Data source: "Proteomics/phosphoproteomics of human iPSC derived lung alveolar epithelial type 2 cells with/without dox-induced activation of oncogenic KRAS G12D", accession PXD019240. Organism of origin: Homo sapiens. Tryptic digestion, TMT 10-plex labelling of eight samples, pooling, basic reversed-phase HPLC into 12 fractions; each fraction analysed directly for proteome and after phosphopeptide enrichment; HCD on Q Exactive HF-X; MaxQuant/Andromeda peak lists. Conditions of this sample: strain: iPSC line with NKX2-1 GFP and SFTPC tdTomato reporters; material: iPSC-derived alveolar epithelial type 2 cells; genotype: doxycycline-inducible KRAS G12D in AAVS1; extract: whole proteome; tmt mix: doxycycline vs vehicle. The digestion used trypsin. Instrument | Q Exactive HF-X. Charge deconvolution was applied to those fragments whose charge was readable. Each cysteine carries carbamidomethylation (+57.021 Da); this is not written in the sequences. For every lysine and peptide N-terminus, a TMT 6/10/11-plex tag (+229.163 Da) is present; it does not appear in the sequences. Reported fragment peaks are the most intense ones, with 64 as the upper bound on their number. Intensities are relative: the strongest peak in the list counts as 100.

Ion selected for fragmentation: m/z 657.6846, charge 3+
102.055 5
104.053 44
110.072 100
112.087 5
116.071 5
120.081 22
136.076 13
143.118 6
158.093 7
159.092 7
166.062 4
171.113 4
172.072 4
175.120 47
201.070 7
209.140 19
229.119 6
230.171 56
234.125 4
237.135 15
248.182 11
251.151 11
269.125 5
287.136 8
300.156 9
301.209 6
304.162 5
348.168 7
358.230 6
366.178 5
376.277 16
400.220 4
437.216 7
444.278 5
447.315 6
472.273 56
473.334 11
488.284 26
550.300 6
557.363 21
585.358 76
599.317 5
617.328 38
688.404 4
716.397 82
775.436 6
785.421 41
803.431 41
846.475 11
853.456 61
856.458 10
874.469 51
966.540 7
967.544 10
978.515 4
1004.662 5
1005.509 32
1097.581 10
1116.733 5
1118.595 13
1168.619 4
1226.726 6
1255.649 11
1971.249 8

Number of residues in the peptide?
16 residues.

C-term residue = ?
R, that is, arginine.

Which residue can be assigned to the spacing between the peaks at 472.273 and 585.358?
The residue matching the gap of 113.085 is leucine or isoleucine (L/I), residue mass 113.084.

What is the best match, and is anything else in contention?
AGNLMSAMLHVEALER
Estimated confidence: 99%

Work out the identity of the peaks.
102.055 -> imm. E | 104.053 -> imm. M | 110.072 -> imm. H | 112.087 -> imm. R-NH3 | 158.093 -> y1-NH3+ | 172.072 -> internal-GN | 175.120 -> y1+ | 209.140 -> internal-HV-CO | 229.119 -> internal-VE | 230.171 -> whole tag | 237.135 -> internal-HV | 251.151 -> internal-LH | 287.136 -> y2-NH3+ | 300.156 -> internal-VEA | 301.209 -> b1+ | 304.162 -> y2+ | 348.168 -> internal-HVE-H2O | 358.230 -> b2+ | 366.178 -> internal-HVE | 400.220 -> y3-NH3+ | 437.216 -> internal-HVEA | 444.278 -> a3+ | 472.273 -> b3+ | 488.284 -> y4+ | 557.363 -> a4+ | 585.358 -> b4+ | 599.317 -> y5-H2O+ | 617.328 -> y5+ | 688.404 -> a5+ | 716.397 -> b5+ | 775.436 -> a6+ | 785.421 -> b6-H2O+ | 803.431 -> b6+ | 846.475 -> a7+ | 853.456 -> y7+ | 856.458 -> b7-H2O+ | 874.469 -> b7+ | 966.540 -> y8+ | 1005.509 -> b8+ | 1097.581 -> y9+ | 1118.595 -> b9+ | 1168.619 -> y10+ | 1255.649 -> b10+

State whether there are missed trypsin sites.
None present.

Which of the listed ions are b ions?
b1, b2, b3, b4, b5, b6, b7, b8, b9 and b10.

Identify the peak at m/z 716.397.
m/z 716.397 = b5+; the first 5 residues (AGNLM), charge 1+.